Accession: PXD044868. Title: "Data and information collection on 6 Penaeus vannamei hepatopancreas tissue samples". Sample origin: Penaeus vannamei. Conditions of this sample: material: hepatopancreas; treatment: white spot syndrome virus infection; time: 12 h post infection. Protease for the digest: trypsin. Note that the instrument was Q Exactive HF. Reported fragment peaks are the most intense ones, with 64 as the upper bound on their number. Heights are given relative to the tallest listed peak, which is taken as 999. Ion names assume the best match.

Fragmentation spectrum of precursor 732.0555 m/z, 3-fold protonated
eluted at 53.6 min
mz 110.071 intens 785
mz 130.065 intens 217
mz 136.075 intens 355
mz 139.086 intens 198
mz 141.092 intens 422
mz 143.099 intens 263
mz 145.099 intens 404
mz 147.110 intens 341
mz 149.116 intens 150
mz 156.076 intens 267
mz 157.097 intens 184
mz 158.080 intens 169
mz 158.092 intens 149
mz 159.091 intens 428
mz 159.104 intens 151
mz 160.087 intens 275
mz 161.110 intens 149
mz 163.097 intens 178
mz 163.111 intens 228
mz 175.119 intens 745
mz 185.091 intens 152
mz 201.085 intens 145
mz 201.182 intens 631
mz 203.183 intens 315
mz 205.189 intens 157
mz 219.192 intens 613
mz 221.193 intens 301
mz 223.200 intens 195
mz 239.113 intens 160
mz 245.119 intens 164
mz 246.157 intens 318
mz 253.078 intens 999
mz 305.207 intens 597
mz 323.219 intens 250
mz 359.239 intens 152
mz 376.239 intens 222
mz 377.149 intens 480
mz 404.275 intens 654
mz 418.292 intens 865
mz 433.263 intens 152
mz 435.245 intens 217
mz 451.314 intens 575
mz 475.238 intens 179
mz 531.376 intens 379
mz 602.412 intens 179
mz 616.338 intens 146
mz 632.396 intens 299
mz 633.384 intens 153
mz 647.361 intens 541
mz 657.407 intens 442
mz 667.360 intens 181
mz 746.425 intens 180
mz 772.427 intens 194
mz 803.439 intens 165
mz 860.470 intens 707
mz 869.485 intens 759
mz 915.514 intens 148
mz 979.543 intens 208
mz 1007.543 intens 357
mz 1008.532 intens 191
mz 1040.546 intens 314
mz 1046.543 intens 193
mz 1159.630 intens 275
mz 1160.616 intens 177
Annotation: 158.09 y1-NH3, 175.12 y1, 246.16 y2, 359.24 y3, 404.28 b1, 435.25 y8++, 647.36 b4, 657.41 y6, 746.43 b5, 772.43 y7, 860.47 b7, 869.49 y8, 979.54 a8, 1007.54 b8, 1040.55 y10
Possible sequences:
- [+304.2054]-VGADVGGFFGNPDANLLAR, probability 0.99
Molecular formula: C91[13C]7H152N27[15N]O29
Monoisotopic mass: 2193.1485 Da
Mass error: -1.8 ppm
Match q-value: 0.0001
Precursor neutral mass: 2193.145 Da
Order not fixed by the main ion series: G2-D4, G10-N11, A14-L16